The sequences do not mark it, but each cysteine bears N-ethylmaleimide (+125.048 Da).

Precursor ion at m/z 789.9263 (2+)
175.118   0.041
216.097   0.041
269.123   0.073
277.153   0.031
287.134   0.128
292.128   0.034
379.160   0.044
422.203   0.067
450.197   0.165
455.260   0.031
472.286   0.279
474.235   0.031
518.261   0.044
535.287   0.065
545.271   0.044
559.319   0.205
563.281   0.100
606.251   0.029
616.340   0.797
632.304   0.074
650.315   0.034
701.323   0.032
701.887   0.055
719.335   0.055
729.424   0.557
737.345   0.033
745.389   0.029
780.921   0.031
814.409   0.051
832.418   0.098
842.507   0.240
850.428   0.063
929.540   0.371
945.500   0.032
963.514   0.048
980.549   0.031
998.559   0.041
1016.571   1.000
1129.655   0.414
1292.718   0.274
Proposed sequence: ASQYLSSLIGSPSLR - 99%
PTMs: none; Precursor error: -2.1 ppm; Matched intensity: 96%; Measured neutral mass: 1577.838 Da
Labelled peaks:
175.12: y1
216.10: int. SQ
269.12: b3-H2O
277.15: int. YL
287.13: b3
292.13: int. QY
379.16: int. SQY
422.20: a4
450.20: b4
455.26: y4-NH3
472.29: y4
535.29: a5
545.27: b5-H2O
559.32: y5
563.28: b5
616.34: y6
632.30: b6-H2O
650.32: b6
701.89: y13-H2O++
719.34: b7-H2O
729.42: y7
737.35: b7
780.92: precursor-H2O++
832.42: b8-H2O
842.51: y8
850.43: b8
929.54: y9
945.50: b9-H2O
963.51: b9
998.56: y10-H2O
1016.57: y10
1129.66: y11
1292.72: y12

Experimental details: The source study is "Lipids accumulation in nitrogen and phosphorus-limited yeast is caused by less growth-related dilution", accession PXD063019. The study covers Yarrowia lipolytica and Rhodotorula toruloides. Sample conditions: strain: IFO0880; material: cells; method: label-free data-dependent acquisition, Orbitrap Fusion Lumos. Enzymatic digestion was performed using trypsin. Ions fragmented via HCD.